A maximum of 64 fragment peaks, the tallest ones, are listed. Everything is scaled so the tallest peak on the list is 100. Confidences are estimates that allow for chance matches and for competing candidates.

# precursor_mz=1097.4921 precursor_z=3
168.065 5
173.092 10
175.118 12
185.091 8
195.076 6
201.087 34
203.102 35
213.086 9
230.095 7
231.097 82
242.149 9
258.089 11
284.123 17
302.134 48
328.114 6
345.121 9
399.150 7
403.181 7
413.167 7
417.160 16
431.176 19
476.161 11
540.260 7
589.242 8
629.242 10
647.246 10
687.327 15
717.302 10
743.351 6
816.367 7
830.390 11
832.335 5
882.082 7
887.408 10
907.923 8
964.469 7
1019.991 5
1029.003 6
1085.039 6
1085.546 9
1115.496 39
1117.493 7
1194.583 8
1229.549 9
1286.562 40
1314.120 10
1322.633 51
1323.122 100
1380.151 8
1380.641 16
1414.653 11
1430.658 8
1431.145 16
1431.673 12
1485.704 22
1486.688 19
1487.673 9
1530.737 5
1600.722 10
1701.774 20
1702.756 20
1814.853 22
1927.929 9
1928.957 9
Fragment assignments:
| m/z | ion |
|---|---|
| 175.118 | y(1) |
| 540.260 | y(4) |
| 687.327 | y(5) |
| 816.367 | y(6) |
| 887.408 | y(7) |
| 1115.496 | y(9) |
| 1229.549 | y(10) |
| 1286.562 | y(11) |
| 1414.653 | y(12) |
| 1485.704 | y(13) |
| 743.351 | y(13)^2 |
| 1600.722 | y(14) |
| 1701.774 | y(15) |
| 1814.853 | y(16) |
| 907.923 | y(16)^2 |
| 1927.929 | y(17) |
| 964.469 | y(17)^2 |
| 1085.039 | y(19)^2 |
| 1322.633 | y(23)^2 |
| 1380.151 | y(24)^2 |
| 1430.658 | y(25)^2 |
| 231.097 | b(2) |
| 302.134 | b(3) |
| 431.176 | b(4) |
| 647.246 | b(6) |
| 1019.991 | y(18)-NH3^2 |
| 1314.120 | y(23)-NH3^2 |
| 1486.688 | y(26)-NH3^2 |
| 213.086 | b(2)-H2O |
| 284.123 | b(3)-H2O |
| 413.167 | b(4)-H2O |
| 629.242 | b(6)-H2O |
| 203.102 | a(2) |
| 403.181 | a(4) |
| 173.092 | int. EA-CO |
| 201.087 | int. EA |
| 230.095 | int. PC(cam)-CO |
| 242.149 | int. LQ |
| 258.089 | int. PC(cam) |
| 345.121 | int. PC(cam)S |
| 417.160 | int. AETD |
| 476.161 | int. PC(cam)SM |
| 589.242 | int. PC(cam)SML |
| 717.302 | int. PC(cam)SMLQ |
| 1085.546 | y(19)^2 iso1 |
| 1380.641 | y(24)^2 iso1 |
Sequences that fit:
#1 TEAETDPC(cam)SMLQILTDAKGNPMAEFSMFR (0.90)
PTMs: carbamidomethylation on C8; Matched intensity: 75%; Backbone bonds with an ion: 20 of 28; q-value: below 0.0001; Protein match: Invasion associated family protein (SPO1933, Q5LS37); Protein's organism: Ruegeria pomeroyi; Precursor neutral mass: 3289.454 Da; Order not fixed by the main ion series: T1-E2, P7-M10, L11-Q12, P21-M22, S26-F28

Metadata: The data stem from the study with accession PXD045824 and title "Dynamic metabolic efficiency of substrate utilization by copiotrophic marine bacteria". The study's record names Alteromonas macleodii and Ruegeria pomeroyi DSS-3. Sample details: strain: DSS-3; material: cells; medium: glucose + acetate. The proteins were cleaved with trypsin. The instrument used was Orbitrap Fusion.